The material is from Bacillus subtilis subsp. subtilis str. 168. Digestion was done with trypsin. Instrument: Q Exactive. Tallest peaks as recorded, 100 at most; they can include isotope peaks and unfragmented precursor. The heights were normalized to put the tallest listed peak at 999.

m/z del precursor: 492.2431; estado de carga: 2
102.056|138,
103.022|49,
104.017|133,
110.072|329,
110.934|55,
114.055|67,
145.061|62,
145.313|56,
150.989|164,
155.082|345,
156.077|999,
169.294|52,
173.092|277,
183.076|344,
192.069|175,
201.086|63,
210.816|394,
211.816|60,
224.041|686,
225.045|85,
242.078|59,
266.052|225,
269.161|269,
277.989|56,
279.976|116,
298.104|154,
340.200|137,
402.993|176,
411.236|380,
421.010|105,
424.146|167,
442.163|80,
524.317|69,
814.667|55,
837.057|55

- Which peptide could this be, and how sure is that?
  EADGSIAALH (high)

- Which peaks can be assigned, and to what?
  a1 (102.056), Imm-H (110.072), internal GS (145.061), y1 (156.077), a2 (173.092), b2-H2O (183.076), b2 (201.086), y2 (269.161), b3-H2O (298.104), y3 (340.200), y4 (411.236), b5-H2O (442.163), y5 (524.317)

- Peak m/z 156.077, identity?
  m/z 156.077 is due to y1, that is, the last residue (H), charge 1+.

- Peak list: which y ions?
  y1, y2, y3, y4 and y5.

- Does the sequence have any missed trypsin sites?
  No.